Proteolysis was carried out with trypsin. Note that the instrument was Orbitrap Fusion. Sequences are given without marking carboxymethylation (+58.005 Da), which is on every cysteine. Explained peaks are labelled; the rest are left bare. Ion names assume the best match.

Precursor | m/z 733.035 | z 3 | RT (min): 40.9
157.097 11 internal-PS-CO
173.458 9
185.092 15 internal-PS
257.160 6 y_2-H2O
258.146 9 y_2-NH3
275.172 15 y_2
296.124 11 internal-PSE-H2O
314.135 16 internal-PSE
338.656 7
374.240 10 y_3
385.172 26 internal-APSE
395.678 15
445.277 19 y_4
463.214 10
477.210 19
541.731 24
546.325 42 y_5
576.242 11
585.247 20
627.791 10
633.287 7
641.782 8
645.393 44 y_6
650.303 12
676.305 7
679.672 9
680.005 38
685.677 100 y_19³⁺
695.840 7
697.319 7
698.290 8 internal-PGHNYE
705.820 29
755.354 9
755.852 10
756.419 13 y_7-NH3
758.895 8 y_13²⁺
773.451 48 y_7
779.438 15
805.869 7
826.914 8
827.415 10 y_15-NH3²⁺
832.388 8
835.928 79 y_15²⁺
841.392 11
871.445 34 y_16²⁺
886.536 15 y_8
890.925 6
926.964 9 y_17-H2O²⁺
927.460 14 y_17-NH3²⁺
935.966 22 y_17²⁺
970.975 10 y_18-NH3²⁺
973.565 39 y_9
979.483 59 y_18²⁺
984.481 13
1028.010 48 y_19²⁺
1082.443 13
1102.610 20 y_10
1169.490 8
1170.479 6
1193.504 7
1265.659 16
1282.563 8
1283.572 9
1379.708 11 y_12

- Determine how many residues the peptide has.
  Residue count: 21.

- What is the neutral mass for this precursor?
  Computed: 2196.083 Da. Method: (m/z − 1.00728) × 3.

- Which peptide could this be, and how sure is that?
  AAPSEAPGHNYESLQVTAVQK
Est. probability: 99%
Not ruled out: nothing close